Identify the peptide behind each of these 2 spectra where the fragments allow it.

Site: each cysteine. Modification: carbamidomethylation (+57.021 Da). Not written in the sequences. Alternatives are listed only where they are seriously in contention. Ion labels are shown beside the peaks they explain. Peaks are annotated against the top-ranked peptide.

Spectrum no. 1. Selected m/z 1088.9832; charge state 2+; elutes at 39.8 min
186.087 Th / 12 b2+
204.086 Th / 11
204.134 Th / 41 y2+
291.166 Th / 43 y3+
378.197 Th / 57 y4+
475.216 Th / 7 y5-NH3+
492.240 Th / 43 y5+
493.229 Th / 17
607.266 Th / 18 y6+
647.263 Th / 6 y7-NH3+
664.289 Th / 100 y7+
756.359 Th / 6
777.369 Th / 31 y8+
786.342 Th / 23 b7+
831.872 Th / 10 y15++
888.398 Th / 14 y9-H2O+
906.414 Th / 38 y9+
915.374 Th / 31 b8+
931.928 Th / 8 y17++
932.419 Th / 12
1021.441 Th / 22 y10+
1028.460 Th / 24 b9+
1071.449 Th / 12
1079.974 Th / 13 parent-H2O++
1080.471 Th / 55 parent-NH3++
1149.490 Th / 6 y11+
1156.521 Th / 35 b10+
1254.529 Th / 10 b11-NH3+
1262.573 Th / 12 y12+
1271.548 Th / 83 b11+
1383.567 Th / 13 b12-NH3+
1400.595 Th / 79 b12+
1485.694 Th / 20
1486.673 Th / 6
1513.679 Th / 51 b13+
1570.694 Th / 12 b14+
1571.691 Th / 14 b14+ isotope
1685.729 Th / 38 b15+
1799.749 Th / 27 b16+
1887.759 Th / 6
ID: NAEAERDELQDEIGN[Deamidated]NSSGK
Confidence: 60%
Could also be: NAEAERDELQDEIGNN[Deamidated]SSGK (prob. 35%)

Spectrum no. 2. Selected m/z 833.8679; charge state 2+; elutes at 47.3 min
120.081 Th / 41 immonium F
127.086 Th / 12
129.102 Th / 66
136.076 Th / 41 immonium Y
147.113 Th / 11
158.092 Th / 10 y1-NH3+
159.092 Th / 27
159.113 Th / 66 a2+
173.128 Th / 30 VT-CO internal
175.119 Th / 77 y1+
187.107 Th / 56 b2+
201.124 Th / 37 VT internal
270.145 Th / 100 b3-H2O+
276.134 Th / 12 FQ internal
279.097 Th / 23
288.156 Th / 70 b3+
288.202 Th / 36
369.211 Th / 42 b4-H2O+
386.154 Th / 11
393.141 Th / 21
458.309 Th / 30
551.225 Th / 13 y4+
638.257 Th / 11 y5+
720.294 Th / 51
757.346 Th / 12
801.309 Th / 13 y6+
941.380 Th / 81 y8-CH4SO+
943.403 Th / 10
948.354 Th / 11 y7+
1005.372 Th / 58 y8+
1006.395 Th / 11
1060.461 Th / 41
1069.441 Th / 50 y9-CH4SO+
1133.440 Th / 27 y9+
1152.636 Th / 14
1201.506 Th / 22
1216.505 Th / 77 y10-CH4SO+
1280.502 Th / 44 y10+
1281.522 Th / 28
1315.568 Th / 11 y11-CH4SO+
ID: SVTVFQGM[Oxidation]YSCTDR
Confidence: 75%

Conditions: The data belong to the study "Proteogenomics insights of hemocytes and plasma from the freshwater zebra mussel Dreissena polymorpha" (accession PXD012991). The sample material stems from Dreissena polymorpha. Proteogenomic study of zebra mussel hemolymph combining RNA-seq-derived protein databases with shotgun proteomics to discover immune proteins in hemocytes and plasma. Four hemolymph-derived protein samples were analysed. The protease used was trypsin. Acquired on Q Exactive.